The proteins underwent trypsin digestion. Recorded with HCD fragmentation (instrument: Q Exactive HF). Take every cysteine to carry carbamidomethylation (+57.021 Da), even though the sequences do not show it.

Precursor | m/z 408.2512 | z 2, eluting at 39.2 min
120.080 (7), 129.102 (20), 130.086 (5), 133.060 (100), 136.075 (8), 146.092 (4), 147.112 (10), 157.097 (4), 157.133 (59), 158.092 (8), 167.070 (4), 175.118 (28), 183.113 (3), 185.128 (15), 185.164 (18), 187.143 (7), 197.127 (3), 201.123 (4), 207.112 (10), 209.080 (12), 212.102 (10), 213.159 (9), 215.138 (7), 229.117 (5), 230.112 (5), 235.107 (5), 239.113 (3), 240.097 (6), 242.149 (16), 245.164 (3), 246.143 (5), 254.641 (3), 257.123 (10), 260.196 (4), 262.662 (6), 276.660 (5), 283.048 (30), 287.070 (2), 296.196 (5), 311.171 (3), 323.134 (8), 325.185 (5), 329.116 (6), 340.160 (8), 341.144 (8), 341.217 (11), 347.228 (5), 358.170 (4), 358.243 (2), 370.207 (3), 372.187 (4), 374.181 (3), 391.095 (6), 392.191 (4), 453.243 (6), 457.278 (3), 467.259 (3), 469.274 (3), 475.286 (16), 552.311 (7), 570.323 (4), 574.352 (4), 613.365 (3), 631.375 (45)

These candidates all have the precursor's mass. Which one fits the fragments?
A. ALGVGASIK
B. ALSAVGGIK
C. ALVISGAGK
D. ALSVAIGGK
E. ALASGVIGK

Which one? A, ALGVGASIK.

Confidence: firm, 99%
Peak identities: 147.112 -> y1, 260.196 -> y2, 347.228 -> y3, 475.286 -> y5, 574.352 -> y6, 631.375 -> y7, 185.128 -> b2, 242.149 -> b3, 341.217 -> b4, 469.274 -> b6, 129.102 -> y1-H2O, 130.086 -> y1-NH3, 201.123 -> y4-NH3²⁺, 457.278 -> y5-H2O, 613.365 -> y7-H2O, 157.133 -> a2